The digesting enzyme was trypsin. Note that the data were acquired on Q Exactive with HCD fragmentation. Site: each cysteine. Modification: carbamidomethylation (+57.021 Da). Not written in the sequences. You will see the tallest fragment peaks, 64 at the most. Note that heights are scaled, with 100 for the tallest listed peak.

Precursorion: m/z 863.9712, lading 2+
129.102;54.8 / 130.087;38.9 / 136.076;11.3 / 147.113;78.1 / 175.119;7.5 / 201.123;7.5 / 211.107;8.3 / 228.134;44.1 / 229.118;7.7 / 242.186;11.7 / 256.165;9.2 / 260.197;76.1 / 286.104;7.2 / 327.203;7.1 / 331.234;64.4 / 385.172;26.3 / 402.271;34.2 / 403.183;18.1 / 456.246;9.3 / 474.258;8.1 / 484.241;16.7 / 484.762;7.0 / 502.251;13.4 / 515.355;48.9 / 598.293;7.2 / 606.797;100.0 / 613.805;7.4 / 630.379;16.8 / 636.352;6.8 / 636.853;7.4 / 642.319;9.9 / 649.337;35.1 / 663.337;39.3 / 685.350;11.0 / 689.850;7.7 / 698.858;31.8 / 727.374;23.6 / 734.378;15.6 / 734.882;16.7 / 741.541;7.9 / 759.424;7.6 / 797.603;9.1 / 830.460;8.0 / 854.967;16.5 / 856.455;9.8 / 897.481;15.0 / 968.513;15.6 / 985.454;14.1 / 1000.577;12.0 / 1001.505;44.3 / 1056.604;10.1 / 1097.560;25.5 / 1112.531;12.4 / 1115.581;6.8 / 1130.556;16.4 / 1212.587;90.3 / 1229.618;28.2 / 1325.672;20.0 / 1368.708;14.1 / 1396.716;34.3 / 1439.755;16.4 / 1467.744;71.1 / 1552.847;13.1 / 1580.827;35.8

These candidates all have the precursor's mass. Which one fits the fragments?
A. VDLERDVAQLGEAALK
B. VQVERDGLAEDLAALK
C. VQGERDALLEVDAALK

B - VQVERDGLAEDLAALK. Match counts for b and y ions: 11 for A, 27 for B and 12 for C.

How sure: firm
Fragment ions:
  129.102 y1-H2O
  130.087 y1-NH3
  147.113 y1
  201.123 internal-VE-CO
  211.107 b2-NH3
  228.134 b2
  229.118 internal-VE
  242.186 y2-H2O
  256.165 internal-LAA
  260.197 y2
  327.203 b3
  331.234 y3
  402.271 y4
  456.246 b4
  484.762 b9++
  515.355 y5
  606.797 b11++
  630.379 y6
  636.352 y12++
  636.853 y12++ iso1
  663.337 b12++
  689.850 b13-H2O++
  698.858 b13++
  727.374 b6
  734.378 b14++
  734.882 b14++ iso1
  759.424 y7
  830.460 y8
  854.967 prec-H2O++
  897.481 b8
  968.513 b9
  1000.577 y10
  1097.560 b10
  1212.587 b11
  1325.672 b12
  1368.708 a13
  1396.716 b13
  1439.755 a14
  1467.744 b14
  1580.827 b15